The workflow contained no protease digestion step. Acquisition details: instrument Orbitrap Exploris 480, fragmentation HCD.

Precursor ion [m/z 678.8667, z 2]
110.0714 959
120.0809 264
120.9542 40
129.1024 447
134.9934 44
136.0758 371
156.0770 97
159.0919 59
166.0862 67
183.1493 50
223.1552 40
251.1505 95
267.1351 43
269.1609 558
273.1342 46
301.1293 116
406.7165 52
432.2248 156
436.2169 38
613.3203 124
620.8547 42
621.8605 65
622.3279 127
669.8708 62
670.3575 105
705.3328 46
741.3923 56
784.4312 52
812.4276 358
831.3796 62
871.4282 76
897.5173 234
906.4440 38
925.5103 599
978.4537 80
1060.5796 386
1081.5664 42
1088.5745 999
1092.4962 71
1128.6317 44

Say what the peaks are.
- y2, 269.1609
- y3, 432.2248
- y11++, 622.3279
- b6, 670.3575
- b7, 741.3923
- b8, 812.4276
- b8++, 406.7165
- b9, 925.5103
- b10, 1088.5745
- b11++, 613.3203
- y2-H2O, 251.1505
- a8, 784.4312
- a9, 897.5173
- a10, 1060.5796
- internal-YH-CO, 273.1342
- internal-YH, 301.1293
- imm H, 110.0714
- imm Y, 136.0758

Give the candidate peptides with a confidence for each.
IAREAEAAIYHL [firm]

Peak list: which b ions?
b6, b7, b8, b9, b10 and b11.

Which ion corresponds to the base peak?
m/z 1088.5745 is b10: the first 10 residues (IAREAEAAIY), charge 1+.